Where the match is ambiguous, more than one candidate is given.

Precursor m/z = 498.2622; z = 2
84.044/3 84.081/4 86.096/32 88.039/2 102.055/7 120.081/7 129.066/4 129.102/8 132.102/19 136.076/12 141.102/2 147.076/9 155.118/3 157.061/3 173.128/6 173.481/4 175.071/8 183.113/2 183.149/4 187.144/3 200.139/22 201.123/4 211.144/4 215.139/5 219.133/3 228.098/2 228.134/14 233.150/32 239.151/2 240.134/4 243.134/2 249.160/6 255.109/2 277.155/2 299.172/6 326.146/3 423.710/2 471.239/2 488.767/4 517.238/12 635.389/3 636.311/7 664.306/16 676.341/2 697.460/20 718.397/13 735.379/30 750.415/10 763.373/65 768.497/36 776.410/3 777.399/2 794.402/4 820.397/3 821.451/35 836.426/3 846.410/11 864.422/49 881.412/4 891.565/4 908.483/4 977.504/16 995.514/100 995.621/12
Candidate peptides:
* SSADRFVTL, probability 99%
Elemental formula: C43H70N12O15
Monoisotopic mass: 994.5084 Da
Share of listed intensity explained: 66%
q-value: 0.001
From protein: Protein CIP2A (CIP2A, Q8TCG1)
Precursor neutral mass: 994.510 Da
Assigned peaks:
- immonium L/I, 86.096
- immonium D, 88.039
- immonium F, 120.081
- y1+, 132.102
- a2+, 147.076
- b2-H2O+, 157.061
- int. VT-CO, 173.128
- b2+, 175.071
- int. VT-H2O, 183.113
- int. VT, 201.123
- y2-H2O+, 215.139
- b3-H2O+, 228.098
- y2+, 233.150
- b8-H2O++, 423.710
- b5+, 517.238
- y5+, 635.389
- a6+, 636.311
- b6+, 664.306
- a7+, 735.379
- y6+, 750.415
- b7+, 763.373
- y7+, 821.451
- a8+, 836.426
- b8-H2O+, 846.410
- b8+, 864.422
- y8+, 908.483
- prec+, 995.514

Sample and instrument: Derived from Homo sapiens. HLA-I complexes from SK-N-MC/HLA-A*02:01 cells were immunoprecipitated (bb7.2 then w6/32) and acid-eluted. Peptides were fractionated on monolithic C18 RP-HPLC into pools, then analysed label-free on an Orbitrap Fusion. Sample details: run type: fraction series; strain: SK-N-MC expressing HLA-A*02:01; material: cells; health: Ewing sarcoma; treatment: untreated; extract: HLA class I peptides (bb7.2 immunoprecipitation); fraction: 1. Proteolytic digestion was not part of the sample preparation. Instrument used: Orbitrap Fusion.